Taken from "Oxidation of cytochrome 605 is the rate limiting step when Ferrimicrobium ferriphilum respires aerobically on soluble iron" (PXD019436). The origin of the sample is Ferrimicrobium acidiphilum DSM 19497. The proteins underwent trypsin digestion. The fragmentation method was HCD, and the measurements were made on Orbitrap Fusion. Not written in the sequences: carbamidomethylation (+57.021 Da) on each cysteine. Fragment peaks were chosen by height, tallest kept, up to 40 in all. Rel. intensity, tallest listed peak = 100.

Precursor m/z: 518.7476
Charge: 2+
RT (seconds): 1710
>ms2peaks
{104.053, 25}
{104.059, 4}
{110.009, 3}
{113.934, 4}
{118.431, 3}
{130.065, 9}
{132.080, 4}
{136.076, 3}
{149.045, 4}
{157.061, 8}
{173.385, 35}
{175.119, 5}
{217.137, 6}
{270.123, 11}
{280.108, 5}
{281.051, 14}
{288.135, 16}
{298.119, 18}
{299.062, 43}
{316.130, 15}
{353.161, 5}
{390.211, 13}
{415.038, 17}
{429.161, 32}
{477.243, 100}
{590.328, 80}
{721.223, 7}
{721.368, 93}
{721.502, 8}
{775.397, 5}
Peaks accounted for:
175.12	y1
390.21	y3
477.24	y4
590.33	y5
721.37	y6
316.13	b2
298.12	b2-H2O
429.16	b3-H2O
288.14	a2
104.05	imm(M)
Suggested sequence: EWMLSNTR (confidence 99%)
Modified residues: none
Molecular formula: C44H69N13O14S
Calculated mass: 1035.4808 Da
Precursor mass error: -0.1 ppm
Explained intensity: 66%
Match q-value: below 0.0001
Species: Ferrimicrobium acidiphilum
Observed mass: 1035.481 Da
Order not shown by the fragments: E1-W2, N6-T7